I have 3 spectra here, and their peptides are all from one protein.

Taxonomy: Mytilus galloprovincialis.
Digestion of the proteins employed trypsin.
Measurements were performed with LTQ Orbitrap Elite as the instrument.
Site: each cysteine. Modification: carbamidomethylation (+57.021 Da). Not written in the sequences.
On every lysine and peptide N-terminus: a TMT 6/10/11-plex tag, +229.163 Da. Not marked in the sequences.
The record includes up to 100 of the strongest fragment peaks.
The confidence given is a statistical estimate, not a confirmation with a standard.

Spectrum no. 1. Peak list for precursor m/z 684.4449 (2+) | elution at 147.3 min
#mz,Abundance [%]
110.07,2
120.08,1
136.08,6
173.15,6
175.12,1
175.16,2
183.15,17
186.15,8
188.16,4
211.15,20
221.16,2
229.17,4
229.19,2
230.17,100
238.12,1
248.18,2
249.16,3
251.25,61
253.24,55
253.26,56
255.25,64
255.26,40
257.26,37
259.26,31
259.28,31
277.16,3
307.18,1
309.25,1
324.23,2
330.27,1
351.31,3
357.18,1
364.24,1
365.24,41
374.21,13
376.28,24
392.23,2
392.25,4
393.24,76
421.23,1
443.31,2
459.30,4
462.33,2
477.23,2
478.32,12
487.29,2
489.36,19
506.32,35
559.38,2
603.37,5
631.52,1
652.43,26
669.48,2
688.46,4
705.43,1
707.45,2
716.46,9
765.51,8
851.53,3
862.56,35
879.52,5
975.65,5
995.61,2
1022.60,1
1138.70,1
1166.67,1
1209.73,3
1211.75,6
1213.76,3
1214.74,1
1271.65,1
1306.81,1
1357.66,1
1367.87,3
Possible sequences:
1) YLPIYLK (99%)
What each peak is:
ion	m/z
immonium Y	136.08
whole tag	230.17
int LPI	324.23
a1	365.24
int PIY	374.21
y1	376.28
b1	393.24
a2	478.32
int LPIY	487.29
y2	489.36
b2	506.32
b3	603.37
y3	652.43
a4	688.46
b4	716.46
y4	765.51
a5	851.53
y5	862.56
b5	879.52
y6	975.65
parent	1367.87

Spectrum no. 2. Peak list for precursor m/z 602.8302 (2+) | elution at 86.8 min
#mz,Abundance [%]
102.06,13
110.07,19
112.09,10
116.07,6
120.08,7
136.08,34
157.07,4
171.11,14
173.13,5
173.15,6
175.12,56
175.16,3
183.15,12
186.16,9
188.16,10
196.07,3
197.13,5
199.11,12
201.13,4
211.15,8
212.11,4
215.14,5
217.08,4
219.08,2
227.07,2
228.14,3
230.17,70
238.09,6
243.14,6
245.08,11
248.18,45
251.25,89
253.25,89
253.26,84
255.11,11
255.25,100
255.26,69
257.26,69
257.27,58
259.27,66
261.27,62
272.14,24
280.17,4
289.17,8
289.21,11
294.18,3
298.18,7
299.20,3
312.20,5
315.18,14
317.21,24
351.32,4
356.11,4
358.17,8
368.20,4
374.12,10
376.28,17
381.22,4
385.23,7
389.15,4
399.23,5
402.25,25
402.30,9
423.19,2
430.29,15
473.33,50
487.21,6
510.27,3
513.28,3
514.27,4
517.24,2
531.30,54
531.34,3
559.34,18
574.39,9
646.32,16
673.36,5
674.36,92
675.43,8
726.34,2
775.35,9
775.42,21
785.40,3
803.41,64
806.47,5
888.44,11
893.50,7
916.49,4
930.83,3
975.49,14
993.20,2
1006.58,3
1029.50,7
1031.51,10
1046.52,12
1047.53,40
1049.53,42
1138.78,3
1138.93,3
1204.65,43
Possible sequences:
1) SIEDEINR (90%)
What each peak is:
ion	m/z
immonium E	102.06
immonium R-NH3	112.09
y1	175.12
whole tag	230.17
y2-NH3	272.14
y2	289.17
a1	289.21
b1	317.21
int EDE-H2O	356.11
int IED	358.17
int EDE	374.12
y3-NH3	385.23
y3	402.25
a2	402.30
b2	430.29
int IEDE	487.21
y4-H2O	513.28
y4-NH3	514.27
y4	531.30
a3	531.34
b3	559.34
y5	646.32
b4	674.36
b5-H2O	785.40
b5	803.41
b6	916.49
parent	1204.65

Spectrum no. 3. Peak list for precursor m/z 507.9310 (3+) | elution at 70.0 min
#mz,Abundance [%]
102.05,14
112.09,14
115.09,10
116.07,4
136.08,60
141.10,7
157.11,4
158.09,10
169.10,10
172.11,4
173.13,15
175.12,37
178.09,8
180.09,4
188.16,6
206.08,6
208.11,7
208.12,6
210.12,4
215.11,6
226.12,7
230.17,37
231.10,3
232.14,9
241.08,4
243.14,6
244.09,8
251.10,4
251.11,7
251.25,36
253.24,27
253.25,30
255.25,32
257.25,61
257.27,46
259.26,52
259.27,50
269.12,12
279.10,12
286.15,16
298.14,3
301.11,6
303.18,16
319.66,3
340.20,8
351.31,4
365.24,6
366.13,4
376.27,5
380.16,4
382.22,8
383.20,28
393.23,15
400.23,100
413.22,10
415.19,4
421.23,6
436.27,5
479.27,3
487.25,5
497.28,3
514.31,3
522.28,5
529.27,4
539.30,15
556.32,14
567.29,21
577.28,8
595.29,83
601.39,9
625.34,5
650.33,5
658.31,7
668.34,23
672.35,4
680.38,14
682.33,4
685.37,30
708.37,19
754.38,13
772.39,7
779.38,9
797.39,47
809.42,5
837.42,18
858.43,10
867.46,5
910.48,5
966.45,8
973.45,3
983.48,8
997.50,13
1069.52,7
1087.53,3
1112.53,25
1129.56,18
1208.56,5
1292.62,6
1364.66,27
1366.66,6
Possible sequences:
1) YDSIEERPAGR (99%)
What each peak is:
ion	m/z
immonium E	102.05
immonium R-NH3	112.09
immonium Y	136.08
int PA-CO	141.10
y1-H2O	157.11
y1-NH3	158.09
int PA	169.10
y1	175.12
y2-NH3	215.11
int PAG	226.12
whole tag	230.17
y2	232.14
y3-NH3	286.15
y3	303.18
a1	365.24
y4-H2O	382.22
y4-NH3	383.20
b1	393.23
y4	400.23
int EER	415.19
y5-NH3	539.30
y5	556.32
a3	567.29
b3-H2O	577.28
b3	595.29
y6-NH3	668.34
a4	680.38
y6	685.37
b4	708.37
y7-NH3	797.39
a5	809.42
b5	837.42
y8-NH3	910.48
b6	966.45
y9-NH3	997.50
y10-NH3	1112.53
y10	1129.56

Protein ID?
Niemann-Pick C1 protein (MGAL_10B056956, A0A8B6FCZ5).

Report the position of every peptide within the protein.
YDSIEERPAGR (313-323), SIEDEINR (639-646), YLPIYLK (1030-1036).

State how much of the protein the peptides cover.
26/1335 residues (2%).